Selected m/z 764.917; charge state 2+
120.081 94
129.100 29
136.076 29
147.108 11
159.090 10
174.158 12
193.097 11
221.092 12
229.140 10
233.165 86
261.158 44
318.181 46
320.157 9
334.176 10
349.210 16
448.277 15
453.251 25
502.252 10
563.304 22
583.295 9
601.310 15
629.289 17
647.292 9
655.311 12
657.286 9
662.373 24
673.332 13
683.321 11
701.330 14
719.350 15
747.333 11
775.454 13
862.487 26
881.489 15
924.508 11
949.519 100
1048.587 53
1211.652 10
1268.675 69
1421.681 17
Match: FLGYVSSLVDVTTK (confidence 0.99)
Chemical formula: C71H113N15O22
Precursor neutral mass: 1527.819 Da
Identified fragments: {"949.52": "y9", "120.08": "imm. F", "233.17": "a2", "1268.68": "y12", "1048.59": "y10", "318.18": "b3", "261.16": "b2", "136.08": "imm. Y", "862.49": "y8", "662.37": "y6", "563.30": "y5", "349.21": "y3", "448.28": "y4", "775.45": "y7", "221.09": "int GY", "193.10": "int GY-CO", "334.18": "int LGY", "1211.65": "y11"}

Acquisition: Peptides were generated by digestion with trypsin.